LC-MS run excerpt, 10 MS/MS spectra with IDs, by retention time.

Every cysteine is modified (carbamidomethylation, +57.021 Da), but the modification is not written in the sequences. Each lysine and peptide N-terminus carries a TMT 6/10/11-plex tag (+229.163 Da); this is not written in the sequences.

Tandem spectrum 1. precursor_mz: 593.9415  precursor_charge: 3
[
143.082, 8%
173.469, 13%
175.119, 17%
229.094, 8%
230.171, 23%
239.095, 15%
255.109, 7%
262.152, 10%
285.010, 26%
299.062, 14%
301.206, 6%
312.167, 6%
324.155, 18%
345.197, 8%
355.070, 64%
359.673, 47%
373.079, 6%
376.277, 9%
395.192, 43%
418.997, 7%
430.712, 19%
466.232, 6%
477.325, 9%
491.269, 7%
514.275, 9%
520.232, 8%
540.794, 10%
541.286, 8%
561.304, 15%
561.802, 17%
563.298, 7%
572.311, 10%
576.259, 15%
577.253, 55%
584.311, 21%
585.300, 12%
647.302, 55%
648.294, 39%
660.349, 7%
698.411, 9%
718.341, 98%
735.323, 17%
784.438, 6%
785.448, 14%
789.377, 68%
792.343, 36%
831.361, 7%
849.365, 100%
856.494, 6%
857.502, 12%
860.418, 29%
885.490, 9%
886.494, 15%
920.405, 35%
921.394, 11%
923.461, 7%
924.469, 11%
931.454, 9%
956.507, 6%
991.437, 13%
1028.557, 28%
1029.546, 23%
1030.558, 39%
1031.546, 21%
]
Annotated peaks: internal-AA at 143.08, y1 at 175.12, intact tag at 230.17, b1 at 345.20, y5 at 520.23, b3 at 576.26, y6 at 577.25, b4 at 647.30, y7 at 648.29, b5 at 718.34, y8 at 735.32, b6 at 789.38, y9 at 792.34, y10-H2O at 831.36, y10 at 849.37, b7 at 860.42, y11 at 920.41, b8 at 931.45, y12 at 991.44
Interpretation: DCAAAAAAGGSAGCAGGR
Estimated probability: 99%
Next best: n/a

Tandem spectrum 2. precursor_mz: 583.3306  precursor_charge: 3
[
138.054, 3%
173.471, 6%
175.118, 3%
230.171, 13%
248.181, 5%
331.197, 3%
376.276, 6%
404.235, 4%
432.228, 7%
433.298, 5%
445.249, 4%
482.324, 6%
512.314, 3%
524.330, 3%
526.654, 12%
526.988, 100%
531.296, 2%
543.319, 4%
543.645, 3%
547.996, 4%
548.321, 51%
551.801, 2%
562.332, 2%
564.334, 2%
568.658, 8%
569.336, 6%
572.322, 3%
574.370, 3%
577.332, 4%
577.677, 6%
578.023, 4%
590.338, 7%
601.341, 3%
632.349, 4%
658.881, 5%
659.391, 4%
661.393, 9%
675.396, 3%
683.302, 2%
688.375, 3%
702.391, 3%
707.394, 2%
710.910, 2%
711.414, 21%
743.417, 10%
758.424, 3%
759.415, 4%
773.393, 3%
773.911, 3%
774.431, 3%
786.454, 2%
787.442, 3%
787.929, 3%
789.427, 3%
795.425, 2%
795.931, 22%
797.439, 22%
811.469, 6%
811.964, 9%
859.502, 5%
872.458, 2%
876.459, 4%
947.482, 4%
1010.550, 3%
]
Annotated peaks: intact tag at 230.17, y4++ at 331.20, y1 at 376.28, a2 at 404.24, b2 at 432.23, b6++ at 445.25, y3 at 564.33, parent-H2O+++ at 577.33, b4 at 632.35, y10++ at 658.88, y4 at 661.39, y11-H2O++ at 707.39, y6 at 859.50, b6-NH3 at 872.46
Interpretation: SDTVTRPTPGMK
Estimated probability: 90%
Next best: n/a

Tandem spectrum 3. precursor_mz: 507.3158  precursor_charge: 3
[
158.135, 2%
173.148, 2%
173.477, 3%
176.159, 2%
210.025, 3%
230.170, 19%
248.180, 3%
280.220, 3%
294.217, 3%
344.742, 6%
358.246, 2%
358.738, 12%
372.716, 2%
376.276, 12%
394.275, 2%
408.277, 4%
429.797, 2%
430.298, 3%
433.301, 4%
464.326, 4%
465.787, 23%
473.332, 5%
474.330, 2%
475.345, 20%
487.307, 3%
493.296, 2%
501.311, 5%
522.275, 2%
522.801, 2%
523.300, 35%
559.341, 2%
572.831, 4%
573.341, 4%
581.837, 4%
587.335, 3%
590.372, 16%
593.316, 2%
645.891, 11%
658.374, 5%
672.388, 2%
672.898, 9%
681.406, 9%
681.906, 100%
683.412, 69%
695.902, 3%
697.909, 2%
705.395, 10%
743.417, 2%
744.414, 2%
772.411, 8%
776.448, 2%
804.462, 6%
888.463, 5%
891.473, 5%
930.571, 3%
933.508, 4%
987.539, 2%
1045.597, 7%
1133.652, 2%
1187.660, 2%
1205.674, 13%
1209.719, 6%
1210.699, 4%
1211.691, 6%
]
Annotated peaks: intact tag at 230.17, b1++ at 294.22, b2++ at 358.74, y1 at 376.28, b3++ at 408.28, b4++ at 465.79, y2 at 475.35, parent-H2O+++ at 501.31, b5++ at 523.30, b6++ at 572.83, y3-NH3 at 573.34, y3 at 590.37, y4 at 705.40, y5 at 804.46, b4 at 930.57, y6 at 933.51, b5 at 1045.60
Interpretation: KEVDDVK
Estimated probability: 99%
Next best: n/a

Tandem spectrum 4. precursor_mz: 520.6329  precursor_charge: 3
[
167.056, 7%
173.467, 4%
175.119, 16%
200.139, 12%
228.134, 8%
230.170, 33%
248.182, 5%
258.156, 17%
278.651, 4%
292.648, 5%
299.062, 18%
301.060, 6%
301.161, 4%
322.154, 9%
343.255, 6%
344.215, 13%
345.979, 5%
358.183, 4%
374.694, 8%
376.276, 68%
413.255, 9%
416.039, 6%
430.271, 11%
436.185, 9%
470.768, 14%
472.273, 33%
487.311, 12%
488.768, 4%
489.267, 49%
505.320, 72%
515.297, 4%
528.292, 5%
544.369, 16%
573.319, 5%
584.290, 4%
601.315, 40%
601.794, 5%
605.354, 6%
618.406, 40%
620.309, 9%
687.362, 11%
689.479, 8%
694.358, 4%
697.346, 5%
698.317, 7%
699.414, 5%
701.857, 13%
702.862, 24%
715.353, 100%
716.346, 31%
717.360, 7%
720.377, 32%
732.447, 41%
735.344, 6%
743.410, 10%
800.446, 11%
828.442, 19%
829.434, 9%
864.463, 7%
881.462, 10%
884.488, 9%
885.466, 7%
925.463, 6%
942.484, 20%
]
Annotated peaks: internal-NI-CO at 200.14, internal-NI at 228.13, intact tag at 230.17, b1 at 344.22, y1 at 376.28, b2 at 472.27, y2-H2O at 487.31, y2 at 505.32, a3 at 573.32, b3-NH3 at 584.29, b3 at 601.32, y3 at 618.41, a4 at 687.36, b4-H2O at 697.35, b4 at 715.35, y4 at 732.45, a5 at 800.45, b5 at 828.44, b6-NH3 at 925.46, b6 at 942.48
Interpretation: NQENINLEK
Estimated probability: 99%
Next best: n/a

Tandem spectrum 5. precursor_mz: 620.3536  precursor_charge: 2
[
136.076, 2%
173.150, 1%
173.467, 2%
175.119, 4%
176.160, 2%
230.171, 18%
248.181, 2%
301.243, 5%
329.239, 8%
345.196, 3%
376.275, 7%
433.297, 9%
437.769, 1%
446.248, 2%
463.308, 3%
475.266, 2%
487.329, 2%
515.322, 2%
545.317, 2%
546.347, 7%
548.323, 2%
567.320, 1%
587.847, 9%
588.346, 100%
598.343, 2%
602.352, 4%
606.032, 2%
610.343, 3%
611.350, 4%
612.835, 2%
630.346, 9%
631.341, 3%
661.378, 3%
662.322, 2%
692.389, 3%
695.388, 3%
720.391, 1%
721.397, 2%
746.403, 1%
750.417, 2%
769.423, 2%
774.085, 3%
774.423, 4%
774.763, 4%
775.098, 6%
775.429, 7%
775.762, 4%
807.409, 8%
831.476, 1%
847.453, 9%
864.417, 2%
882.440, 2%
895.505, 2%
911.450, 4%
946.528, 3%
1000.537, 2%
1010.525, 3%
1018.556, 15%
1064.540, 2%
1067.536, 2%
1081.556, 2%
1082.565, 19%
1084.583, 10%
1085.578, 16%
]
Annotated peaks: intact tag at 230.17, b1 at 345.20, y1 at 376.28, y2 at 433.30, b2 at 446.25, b3 at 545.32, y3 at 548.32, parent-H2O++ at 611.35, b4 at 692.39, y4 at 695.39, b5 at 807.41, b6 at 864.42, y6 at 895.51
Interpretation: DTVFDGK
Estimated probability: 90%
Next best: n/a

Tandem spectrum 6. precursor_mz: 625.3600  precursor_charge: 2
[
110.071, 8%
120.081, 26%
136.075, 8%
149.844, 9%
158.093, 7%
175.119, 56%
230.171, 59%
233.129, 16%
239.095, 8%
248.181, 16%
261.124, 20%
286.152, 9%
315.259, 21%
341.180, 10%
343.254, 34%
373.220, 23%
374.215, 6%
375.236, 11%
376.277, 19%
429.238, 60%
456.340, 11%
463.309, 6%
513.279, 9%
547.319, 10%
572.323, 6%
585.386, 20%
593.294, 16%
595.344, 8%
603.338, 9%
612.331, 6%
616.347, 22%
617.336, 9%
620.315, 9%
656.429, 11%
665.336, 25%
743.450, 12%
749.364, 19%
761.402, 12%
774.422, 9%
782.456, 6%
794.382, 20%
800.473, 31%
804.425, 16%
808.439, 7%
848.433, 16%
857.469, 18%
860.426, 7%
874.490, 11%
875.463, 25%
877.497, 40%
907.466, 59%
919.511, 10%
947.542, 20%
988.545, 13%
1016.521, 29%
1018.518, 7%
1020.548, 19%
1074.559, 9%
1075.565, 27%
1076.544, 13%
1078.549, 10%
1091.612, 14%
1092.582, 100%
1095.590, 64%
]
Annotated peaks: immonium F at 120.08, y1-NH3 at 158.09, y1 at 175.12, intact tag at 230.17, y2-NH3 at 286.15, a1 at 315.26, b1 at 343.25, b2 at 456.34, b3 at 585.39, parent-H2O++ at 616.35, y6 at 665.34, b5 at 743.45, b6-H2O at 782.46, y7 at 794.38, b6 at 800.47, y8 at 907.47, b7 at 947.54
Interpretation: IIEASGFQR
Estimated probability: 99%
Next best: n/a

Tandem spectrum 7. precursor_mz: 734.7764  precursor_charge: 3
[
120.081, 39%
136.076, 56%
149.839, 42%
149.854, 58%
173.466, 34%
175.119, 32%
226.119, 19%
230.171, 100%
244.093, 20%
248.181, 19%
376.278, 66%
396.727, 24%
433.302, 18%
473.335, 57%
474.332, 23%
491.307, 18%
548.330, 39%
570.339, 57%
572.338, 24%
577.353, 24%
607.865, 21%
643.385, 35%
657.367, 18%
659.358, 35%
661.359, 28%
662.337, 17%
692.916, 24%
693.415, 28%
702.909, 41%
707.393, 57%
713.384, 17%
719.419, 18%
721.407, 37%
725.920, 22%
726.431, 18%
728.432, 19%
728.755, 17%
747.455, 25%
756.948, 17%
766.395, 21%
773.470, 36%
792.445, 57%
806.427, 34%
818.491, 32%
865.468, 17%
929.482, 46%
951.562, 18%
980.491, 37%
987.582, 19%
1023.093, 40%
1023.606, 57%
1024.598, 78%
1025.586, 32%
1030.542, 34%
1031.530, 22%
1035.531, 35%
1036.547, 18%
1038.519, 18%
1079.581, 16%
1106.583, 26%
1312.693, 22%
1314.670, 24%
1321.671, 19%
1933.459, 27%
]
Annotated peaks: intact tag at 230.17, y1 at 376.28, b7++ at 572.34, y3 at 577.35, b8++ at 607.87, b9++ at 643.39, b5 at 657.37, b10++ at 692.92, b10++ isotope at 693.42, b11-H2O++ at 719.42, b11++ at 728.43, y5 at 747.46, b12++ at 756.95, y11++ at 773.47, y6 at 818.49, y15++ at 951.56
Interpretation: AALGDKEAAVAGLSNK
Estimated probability: 99%
Next best: n/a

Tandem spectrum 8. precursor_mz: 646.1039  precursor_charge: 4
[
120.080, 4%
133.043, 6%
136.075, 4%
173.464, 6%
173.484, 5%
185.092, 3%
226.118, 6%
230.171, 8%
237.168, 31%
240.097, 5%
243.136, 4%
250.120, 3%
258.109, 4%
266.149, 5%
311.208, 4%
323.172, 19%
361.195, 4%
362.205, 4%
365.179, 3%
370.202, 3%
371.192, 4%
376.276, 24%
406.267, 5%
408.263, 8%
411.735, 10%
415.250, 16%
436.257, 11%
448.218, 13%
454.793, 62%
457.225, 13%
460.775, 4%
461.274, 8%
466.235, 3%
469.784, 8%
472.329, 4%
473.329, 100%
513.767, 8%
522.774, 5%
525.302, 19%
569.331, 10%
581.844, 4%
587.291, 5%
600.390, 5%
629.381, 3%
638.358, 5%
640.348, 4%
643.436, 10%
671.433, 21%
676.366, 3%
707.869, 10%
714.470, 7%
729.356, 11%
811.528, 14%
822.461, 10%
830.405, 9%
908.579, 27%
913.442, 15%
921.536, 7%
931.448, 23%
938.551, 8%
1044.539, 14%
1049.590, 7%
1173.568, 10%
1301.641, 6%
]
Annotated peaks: immonium C(cam) at 133.04, internal-APG at 226.12, intact tag at 230.17, y2++ at 237.17, internal-EQ-H2O at 240.10, internal-LE at 243.14, internal-EQ at 258.11, internal-PPA at 266.15, internal-PPAG at 323.17, internal-LEQ at 371.19, y1 at 376.28, y6++ at 406.27, b2 at 415.25, internal-PPAGL at 436.26, y7++ at 454.79, y2 at 473.33, b4 at 569.33, y4 at 643.44, y5 at 714.47, b5 at 729.36, y6 at 811.53, b6 at 830.41, y7 at 908.58, b7-H2O at 913.44, b7 at 931.45, b8 at 1044.54, b9 at 1173.57, b10 at 1301.64
Interpretation: NAPGCTTLEQLCVPPAGLPK
Estimated probability: 99%
Next best: n/a

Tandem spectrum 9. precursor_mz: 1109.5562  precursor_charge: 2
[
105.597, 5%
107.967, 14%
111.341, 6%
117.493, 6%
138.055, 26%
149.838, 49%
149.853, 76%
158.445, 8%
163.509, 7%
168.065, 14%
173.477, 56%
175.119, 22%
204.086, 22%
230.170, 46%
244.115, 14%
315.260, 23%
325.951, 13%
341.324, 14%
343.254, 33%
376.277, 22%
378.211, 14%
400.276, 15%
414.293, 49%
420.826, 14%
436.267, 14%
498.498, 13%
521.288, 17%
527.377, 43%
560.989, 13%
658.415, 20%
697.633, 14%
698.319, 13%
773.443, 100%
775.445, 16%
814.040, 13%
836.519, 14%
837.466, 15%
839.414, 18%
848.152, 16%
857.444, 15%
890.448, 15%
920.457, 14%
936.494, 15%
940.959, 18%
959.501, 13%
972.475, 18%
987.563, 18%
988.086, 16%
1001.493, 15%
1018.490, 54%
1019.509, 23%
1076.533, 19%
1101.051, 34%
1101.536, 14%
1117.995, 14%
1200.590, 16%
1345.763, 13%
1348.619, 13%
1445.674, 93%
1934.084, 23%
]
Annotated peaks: y1 at 175.12, intact tag at 230.17, a1 at 315.26, b1 at 343.25, b2 at 414.29, b3 at 527.38, b4 at 658.42, b5 at 773.44, y7 at 890.45, y8 at 1018.49, parent-NH3++ at 1101.05, y12 at 1348.62, y13 at 1445.67
Interpretation: LAIMDPASGDQPLFNEDR
Estimated probability: 99%
Next best: n/a

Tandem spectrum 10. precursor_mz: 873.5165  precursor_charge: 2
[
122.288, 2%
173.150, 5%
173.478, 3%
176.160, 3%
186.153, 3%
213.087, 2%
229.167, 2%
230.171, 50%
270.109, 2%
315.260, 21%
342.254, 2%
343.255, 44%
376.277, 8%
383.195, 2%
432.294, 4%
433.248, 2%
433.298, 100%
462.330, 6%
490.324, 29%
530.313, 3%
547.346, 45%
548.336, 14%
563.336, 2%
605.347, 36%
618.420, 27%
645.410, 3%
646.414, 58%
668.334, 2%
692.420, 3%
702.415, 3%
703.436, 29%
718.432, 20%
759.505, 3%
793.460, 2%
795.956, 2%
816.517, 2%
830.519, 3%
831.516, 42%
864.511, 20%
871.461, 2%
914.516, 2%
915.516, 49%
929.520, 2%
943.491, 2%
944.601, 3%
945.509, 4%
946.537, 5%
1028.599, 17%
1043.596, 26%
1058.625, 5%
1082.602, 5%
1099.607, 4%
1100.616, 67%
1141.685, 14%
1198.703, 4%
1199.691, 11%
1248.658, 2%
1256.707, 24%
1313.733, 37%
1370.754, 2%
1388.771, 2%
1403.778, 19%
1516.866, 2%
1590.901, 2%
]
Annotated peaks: internal-PD at 213.09, intact tag at 230.17, internal-GPD at 270.11, a1 at 315.26, b1 at 343.26, y1 at 376.28, internal-GPDL at 383.20, y2 at 433.30, a2 at 462.33, b2 at 490.32, y3-H2O at 530.31, b3 at 547.35, y4 at 605.35, a4 at 618.42, b4 at 646.41, b5 at 703.44, y5 at 718.43, y6 at 831.52, parent-H2O++ at 864.51, b7 at 915.52, y7-NH3 at 929.52, y7 at 946.54, b8 at 1028.60, y8 at 1043.60, y9-H2O at 1082.60, y9 at 1100.62, b9 at 1141.69, b10 at 1198.70, y10 at 1199.69, y11 at 1256.71, b11 at 1313.73, b12 at 1370.75, y12 at 1403.78
Interpretation: LFGVGPDLLGDGK
Estimated probability: 99%
Next best: n/a

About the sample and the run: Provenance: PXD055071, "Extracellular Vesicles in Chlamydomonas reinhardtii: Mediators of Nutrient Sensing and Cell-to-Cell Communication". Sample: Chlamydomonas reinhardtii. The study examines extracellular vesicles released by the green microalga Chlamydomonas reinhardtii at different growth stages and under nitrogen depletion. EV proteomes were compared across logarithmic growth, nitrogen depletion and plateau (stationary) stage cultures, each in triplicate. Peptides were generated by digestion with trypsin. Fragmentation was carried out by HCD, with Orbitrap Fusion as the instrument.